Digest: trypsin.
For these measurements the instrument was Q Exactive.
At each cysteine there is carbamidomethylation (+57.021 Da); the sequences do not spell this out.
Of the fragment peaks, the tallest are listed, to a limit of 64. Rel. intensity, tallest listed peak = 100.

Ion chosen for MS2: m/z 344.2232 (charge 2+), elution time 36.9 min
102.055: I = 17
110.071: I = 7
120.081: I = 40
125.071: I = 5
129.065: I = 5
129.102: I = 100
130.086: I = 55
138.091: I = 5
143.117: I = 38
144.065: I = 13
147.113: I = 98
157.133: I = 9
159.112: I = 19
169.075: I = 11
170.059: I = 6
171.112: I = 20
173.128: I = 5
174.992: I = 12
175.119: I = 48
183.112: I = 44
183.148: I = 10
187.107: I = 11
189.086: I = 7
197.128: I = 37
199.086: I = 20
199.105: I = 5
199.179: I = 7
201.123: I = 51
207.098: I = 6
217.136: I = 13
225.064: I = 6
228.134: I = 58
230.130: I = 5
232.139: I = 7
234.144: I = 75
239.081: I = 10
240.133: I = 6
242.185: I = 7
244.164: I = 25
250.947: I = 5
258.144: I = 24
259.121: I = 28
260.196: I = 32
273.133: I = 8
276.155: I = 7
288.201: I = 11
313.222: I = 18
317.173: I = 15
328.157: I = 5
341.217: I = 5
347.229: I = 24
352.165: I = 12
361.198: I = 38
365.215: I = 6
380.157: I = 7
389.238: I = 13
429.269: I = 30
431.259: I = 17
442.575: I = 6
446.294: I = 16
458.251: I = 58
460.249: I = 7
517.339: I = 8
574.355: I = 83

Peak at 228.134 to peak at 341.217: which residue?
Measured gap 113.083 versus residue mass 113.084: a match to leucine or isoleucine (L/I).

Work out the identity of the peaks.
y1 +K (147.113), y2 +S (234.144), y3 +L (347.229), y6 +GGL (574.355), b2 +LG (171.112), b3 +G (228.134), b4 +L (341.217), y1-H2O (129.102), y1-NH3 (130.086), a2 (143.117), a4 (313.222)

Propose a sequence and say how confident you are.
LGGLLSK (prob. 95%)

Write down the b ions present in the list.
b2, b3 and b4.